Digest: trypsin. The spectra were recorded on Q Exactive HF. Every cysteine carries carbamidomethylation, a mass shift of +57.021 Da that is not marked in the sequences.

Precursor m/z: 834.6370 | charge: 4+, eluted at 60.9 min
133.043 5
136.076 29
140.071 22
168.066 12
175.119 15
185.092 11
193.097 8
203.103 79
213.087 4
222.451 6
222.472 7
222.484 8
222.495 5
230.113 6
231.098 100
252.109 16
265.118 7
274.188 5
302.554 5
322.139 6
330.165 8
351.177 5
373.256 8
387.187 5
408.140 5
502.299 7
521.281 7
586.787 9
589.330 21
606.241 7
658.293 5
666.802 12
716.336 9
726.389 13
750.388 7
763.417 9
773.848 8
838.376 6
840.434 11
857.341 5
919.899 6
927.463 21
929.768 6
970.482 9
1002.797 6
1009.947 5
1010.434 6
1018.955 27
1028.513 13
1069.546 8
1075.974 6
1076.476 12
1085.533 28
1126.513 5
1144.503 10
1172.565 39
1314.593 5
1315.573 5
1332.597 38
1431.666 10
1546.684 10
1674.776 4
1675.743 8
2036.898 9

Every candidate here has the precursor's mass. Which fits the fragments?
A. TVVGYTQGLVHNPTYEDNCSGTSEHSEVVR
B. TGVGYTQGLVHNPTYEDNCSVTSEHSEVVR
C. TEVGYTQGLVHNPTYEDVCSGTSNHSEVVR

C
Per candidate, the matched b and y ions number 6 for A, 6 for B and 29 for C.

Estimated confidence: near certain
Peak identities:
- 133.043: immonium C(cam)
- 136.076: immonium Y
- 175.119: y1
- 203.103: a2
- 213.087: b2-H2O
- 230.113: TQ internal
- 231.098: b2
- 252.109: HN internal
- 265.118: YT internal
- 274.188: y2
- 322.139: GYT internal
- 330.165: b3
- 351.177: VHN internal
- 373.256: y3
- 387.187: b4
- 408.140: YED internal
- 502.299: y4
- 586.787: y11 2+
- 589.330: y5
- 606.241: PTYED internal
- 658.293: y12-NH3 2+
- 666.802: y12 2+
- 716.336: y13 2+
- 726.389: y6
- 773.848: y14 2+
- 838.376: y15 2+
- 840.434: y7
- 919.899: y16 2+
- 927.463: y8
- 1002.797: y27 3+
- 1009.947: y18-H2O 2+
- 1010.434: y18-NH3 2+
- 1018.955: y18 2+
- 1028.513: y9
- 1075.974: y19 2+
- 1076.476: y19 2+ isotope
- 1085.533: y10
- 1144.503: y20 2+
- 1172.565: y11
- 1314.593: y12-H2O
- 1315.573: y12-NH3
- 1332.597: y12
- 1431.666: y13
- 1546.684: y14
- 1675.743: y15
- 2036.898: y18